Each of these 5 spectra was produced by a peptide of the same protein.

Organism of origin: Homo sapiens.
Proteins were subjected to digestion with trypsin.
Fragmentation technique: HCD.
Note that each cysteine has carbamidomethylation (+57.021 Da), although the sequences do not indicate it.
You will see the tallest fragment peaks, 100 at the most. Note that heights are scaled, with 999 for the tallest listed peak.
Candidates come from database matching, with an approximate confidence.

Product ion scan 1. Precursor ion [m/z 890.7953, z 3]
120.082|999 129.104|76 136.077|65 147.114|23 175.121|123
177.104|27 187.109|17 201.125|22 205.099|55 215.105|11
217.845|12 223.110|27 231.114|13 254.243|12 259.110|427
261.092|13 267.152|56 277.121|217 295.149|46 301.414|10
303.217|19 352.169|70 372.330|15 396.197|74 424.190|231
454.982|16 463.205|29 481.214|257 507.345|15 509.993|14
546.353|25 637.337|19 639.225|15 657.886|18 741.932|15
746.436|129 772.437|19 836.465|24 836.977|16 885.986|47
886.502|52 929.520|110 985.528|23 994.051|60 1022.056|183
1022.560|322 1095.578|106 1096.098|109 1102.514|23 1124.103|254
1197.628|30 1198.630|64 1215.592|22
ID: [Acetyl]-SFFGFGQSVEVEILLNDAESRKR, probability 99%
Fragment assignments: 120.08 -> immonium F, 259.11 -> b2-H2O, 1022.56 -> y18^2+ 13C, 481.21 -> b4, 1124.10 -> y20^2+, 424.19 -> b3, 277.12 -> b2, 1022.06 -> y18^2+, 746.44 -> y6, 175.12 -> y1, 929.52 -> y16^2+, 396.20 -> a3, 352.17 -> FFG internal, 267.15 -> FF-CO internal, 205.10 -> FG internal, 295.15 -> FF internal, 1197.63 -> y21^2+, 463.21 -> b4-H2O, 177.10 -> FG-CO internal, 546.35 -> y4, 836.47 -> y14^2+, 303.22 -> y2, 657.89 -> y11^2+, 187.11 -> SV internal

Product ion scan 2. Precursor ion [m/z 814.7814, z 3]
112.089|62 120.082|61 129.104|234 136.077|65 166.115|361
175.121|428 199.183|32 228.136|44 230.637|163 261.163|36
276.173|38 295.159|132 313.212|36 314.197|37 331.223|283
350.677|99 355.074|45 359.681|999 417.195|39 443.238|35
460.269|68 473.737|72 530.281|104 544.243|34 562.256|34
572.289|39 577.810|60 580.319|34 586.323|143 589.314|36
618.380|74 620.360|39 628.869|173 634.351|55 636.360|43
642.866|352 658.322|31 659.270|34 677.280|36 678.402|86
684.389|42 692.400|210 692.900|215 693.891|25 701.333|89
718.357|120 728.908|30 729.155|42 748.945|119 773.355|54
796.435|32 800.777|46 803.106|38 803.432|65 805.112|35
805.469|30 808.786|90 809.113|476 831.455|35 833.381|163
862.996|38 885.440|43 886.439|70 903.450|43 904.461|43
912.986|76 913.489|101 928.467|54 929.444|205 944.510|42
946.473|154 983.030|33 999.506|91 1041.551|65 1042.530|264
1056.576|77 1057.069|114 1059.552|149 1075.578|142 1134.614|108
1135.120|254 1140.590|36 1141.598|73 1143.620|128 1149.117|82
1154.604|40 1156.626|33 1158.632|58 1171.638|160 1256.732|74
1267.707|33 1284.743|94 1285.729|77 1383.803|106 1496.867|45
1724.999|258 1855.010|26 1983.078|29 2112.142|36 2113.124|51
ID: KFSVRYYLNLVLIDEEERR, probability 99%
Fragment assignments: 359.68 -> y5^2+, 809.11 -> parent-NH3^3+, 175.12 -> y1, 166.12 -> y2^2+, 642.87 -> b10^2+, 331.22 -> y2, 1042.53 -> y8-NH3, 1725.00 -> b14, 1135.12 -> b18^2+ 13C, 692.90 -> b11^2+ 13C, 692.40 -> b11^2+, 929.44 -> y7-NH3, 833.38 -> y6, 230.64 -> y3^2+, 1171.64 -> b9, 946.47 -> y7, 1059.55 -> y8, 586.32 -> b9^2+, 1075.58 -> y17-NH3^2+, 295.16 -> y4^2+, 718.36 -> y5, 748.95 -> b12^2+, 1057.07 -> b17^2+ 13C, 1134.61 -> b18^2+, 1383.80 -> b11, 530.28 -> y8^2+, 913.49 -> y14^2+ 13C, 350.68 -> y5-H2O^2+, 808.79 -> parent-H2O^3+, 701.33 -> y5-NH3, 1149.12 -> y18-NH3^2+, 1056.58 -> b17^2+, 912.99 -> y14^2+, 618.38 -> b5, 1141.60 -> y9-NH3, 473.74 -> y7^2+, 460.27 -> y3, 1041.55 -> y8-H2O, 136.08 -> immonium Y, 112.09 -> immonium R-NH3, 120.08 -> immonium F, 577.81 -> b9-NH3^2+, 1158.63 -> y9, 634.35 -> b10-NH3^2+, 928.47 -> y7-H2O, 1496.87 -> b12, 228.14 -> LN internal, 636.36 -> y10^2+, 944.51 -> b7, 1154.60 -> b9-NH3, 572.29 -> y4-NH3, 417.20 -> y6^2+, 276.17 -> b2, 863.00 -> b14^2+, 314.20 -> y2-NH3, 313.21 -> y2-H2O, 589.31 -> y4, 2112.14 -> b17, 443.24 -> y3-NH3, 831.46 -> y13^2+, 544.24 -> EEER internal, 983.03 -> b16-H2O^2+, 1267.71 -> b10-NH3, 1983.08 -> b16

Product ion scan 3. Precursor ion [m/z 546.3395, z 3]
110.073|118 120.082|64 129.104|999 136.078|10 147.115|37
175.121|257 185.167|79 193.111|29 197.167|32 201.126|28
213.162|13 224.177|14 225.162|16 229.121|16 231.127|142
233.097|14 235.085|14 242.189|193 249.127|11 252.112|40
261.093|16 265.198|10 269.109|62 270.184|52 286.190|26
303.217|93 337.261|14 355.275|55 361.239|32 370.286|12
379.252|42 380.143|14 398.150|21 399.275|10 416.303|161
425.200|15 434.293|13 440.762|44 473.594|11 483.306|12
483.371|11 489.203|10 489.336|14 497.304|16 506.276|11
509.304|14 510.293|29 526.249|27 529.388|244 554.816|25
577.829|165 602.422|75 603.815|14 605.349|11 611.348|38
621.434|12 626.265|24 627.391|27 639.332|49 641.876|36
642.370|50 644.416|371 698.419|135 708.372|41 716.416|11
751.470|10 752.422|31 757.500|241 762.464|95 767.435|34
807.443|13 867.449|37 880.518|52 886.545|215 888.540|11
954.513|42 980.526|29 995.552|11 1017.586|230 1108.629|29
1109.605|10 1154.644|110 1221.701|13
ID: IKIKHMEIDIIKR, probability 99%
Fragment assignments: 644.42 -> y5, 175.12 -> y1, 529.39 -> y4, 757.50 -> y6, 1017.59 -> y8, 886.55 -> y7, 242.19 -> b2, 577.83 -> y9^2+, 416.30 -> y3, 698.42 -> y11^2+, 110.07 -> immonium H, 1154.64 -> y9, 762.46 -> y12^2+, 303.22 -> y2, 602.42 -> b5-H2O, 269.11 -> HM internal, 355.28 -> b3, 880.52 -> b7, 440.76 -> b7^2+, 379.25 -> y6^2+, 641.88 -> y10^2+, 510.29 -> IKHM internal, 1108.63 -> b9, 201.13 -> ID-CO internal, 627.39 -> y5-NH3, 526.25 -> KHME internal, 286.19 -> y2-NH3, 554.82 -> b9^2+, 261.09 -> ME internal, 225.16 -> b2-NH3, 229.12 -> ID internal, 497.30 -> b8^2+, 233.10 -> ME-CO internal, 337.26 -> b3-H2O, 224.18 -> b2-H2O, 370.29 -> KIK internal, 483.37 -> b4, 489.20 -> MEID internal, 399.28 -> y3-NH3, 265.20 -> y4^2+, 751.47 -> b6

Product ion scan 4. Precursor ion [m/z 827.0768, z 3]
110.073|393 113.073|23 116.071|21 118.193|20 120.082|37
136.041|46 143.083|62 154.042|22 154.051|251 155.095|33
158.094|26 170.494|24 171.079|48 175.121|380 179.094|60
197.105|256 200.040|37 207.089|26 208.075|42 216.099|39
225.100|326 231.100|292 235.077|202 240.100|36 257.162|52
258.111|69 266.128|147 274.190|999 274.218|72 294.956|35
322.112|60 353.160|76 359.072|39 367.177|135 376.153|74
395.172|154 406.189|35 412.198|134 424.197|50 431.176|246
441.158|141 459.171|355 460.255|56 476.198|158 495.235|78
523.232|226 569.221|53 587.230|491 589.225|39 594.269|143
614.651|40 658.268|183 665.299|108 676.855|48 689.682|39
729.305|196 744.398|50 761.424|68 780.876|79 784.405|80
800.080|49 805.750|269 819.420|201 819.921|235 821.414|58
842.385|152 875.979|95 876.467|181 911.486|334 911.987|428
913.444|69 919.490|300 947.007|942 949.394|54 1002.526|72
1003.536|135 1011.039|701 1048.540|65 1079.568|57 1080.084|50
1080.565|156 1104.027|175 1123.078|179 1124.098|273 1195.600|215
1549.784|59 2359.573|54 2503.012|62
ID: SM[Oxidation]SHQAAIASQRFEGTTSLGEVR, probability 99%
Fragment assignments: 274.19 -> y2, 947.01 -> y18^2+, 1011.04 -> y19^2+, 587.23 -> b5, 911.99 -> y17^2+ 13C, 110.07 -> immonium H, 175.12 -> y1, 459.17 -> b4, 911.49 -> y17^2+, 225.10 -> SH internal, 919.49 -> y9, 805.75 -> parent-CH4SO^3+, 197.11 -> SH-CO internal, 431.18 -> a4, 819.92 -> y15^2+ 13C, 523.23 -> b5-CH4SO, 1195.60 -> y11, 235.08 -> b2, 819.42 -> y15^2+, 729.31 -> b7, 658.27 -> b6, 1123.08 -> y21^2+, 395.17 -> b4-CH4SO, 842.39 -> b8, 266.13 -> HQ internal, 594.27 -> b6-CH4SO, 441.16 -> b4-H2O, 780.88 -> b14^2+, 353.16 -> SHQ internal, 1002.53 -> y19-NH3^2+, 258.11 -> b3-CH4SO, 761.42 -> y7, 1048.54 -> y10, 143.08 -> AA internal, 322.11 -> b3, 1549.78 -> y14-NH3, 821.41 -> parent-NH3^3+, 1079.57 -> y20^2+, 460.26 -> y4, 569.22 -> b5-H2O, 257.16 -> y2-NH3, 424.20 -> SHQA internal, 744.40 -> y7-NH3, 171.08 -> b2-CH4SO, 216.10 -> SQ internal, 120.08 -> immonium F, 158.09 -> y1-NH3, 207.09 -> SH-H2O internal

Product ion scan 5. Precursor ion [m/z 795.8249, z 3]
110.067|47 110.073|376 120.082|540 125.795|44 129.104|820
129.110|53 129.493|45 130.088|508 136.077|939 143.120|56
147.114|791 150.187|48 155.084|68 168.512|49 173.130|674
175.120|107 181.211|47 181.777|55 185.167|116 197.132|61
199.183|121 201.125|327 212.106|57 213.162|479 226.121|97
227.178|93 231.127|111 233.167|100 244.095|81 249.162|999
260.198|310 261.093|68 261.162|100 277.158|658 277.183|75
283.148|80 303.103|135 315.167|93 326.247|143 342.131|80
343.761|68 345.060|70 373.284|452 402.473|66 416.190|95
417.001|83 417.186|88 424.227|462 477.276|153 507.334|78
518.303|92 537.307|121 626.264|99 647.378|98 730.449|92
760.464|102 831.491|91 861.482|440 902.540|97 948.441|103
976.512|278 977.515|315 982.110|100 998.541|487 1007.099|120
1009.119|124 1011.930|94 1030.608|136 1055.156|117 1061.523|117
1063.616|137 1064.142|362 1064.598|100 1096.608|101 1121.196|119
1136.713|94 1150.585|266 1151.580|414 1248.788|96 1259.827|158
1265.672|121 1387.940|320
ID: IYFLLVRIKIKHMEIDIIK, probability 99%
Fragment assignments: 249.16 -> a2, 136.08 -> immonium Y, 129.10 -> y1-H2O, 147.11 -> y1, 277.16 -> b2, 120.08 -> immonium F, 130.09 -> y1-NH3, 998.54 -> y8, 213.16 -> LV internal, 424.23 -> b3, 373.28 -> y3, 861.48 -> y7, 110.07 -> immonium H, 1387.94 -> b11, 260.20 -> y2, 1259.83 -> b10, 326.25 -> LLV internal, 537.31 -> b4, 199.18 -> LL-CO internal, 1007.10 -> b16^2+, 1055.16 -> y17^2+, 185.17 -> LV-CO internal, 233.17 -> FL-CO internal, 261.16 -> FL internal, 227.18 -> LL internal, 730.45 -> y6, 261.09 -> ME internal

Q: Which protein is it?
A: Vacuolar protein sorting-associated protein 26B (VPS26B, Q4G0F5).

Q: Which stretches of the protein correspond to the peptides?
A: SFFGFGQSVEVEILLNDAESRKR (2-24), IYFLLVRIKIKHMEIDIIK (193-211), IKIKHMEIDIIKR (200-212), KFSVRYYLNLVLIDEEERR (265-283), SMSHQAAIASQRFEGTTSLGEVR (302-324).

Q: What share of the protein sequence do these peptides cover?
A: 85 out of 336 residues (25%).